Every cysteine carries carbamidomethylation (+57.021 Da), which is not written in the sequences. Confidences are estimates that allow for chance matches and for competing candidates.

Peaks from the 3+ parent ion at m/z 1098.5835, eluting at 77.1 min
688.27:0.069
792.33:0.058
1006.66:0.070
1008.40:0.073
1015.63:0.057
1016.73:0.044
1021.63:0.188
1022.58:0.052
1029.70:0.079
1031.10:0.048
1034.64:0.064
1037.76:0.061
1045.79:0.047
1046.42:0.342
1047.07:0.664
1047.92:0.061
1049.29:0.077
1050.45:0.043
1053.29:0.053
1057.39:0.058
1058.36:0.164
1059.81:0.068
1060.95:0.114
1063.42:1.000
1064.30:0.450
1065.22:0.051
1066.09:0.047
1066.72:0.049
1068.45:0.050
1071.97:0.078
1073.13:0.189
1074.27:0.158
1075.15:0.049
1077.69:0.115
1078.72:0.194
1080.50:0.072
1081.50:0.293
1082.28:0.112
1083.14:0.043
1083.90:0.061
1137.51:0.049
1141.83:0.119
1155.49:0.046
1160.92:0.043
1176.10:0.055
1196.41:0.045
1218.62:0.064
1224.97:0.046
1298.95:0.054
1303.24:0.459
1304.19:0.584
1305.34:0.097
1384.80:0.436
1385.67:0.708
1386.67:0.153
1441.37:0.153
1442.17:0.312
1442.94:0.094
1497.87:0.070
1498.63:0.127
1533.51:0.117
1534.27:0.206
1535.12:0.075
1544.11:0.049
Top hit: VQALIYPALQALDTNVPSQQEGSHFPVLTR at M+1 (confidence 40%)
Peak annotations: y18^2 at 1006.66; y19^2 at 1063.42; y24^2 at 1303.24; y25^2 at 1384.80; y26^2 at 1441.37; y28^2 at 1533.51; b6 at 688.27

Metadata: Conditions of this sample: material: liver. Enzyme: trypsin. How were the ions fragmented? By CID. Low-resolution MS/MS; allow 0.5 m/z on fragment masses.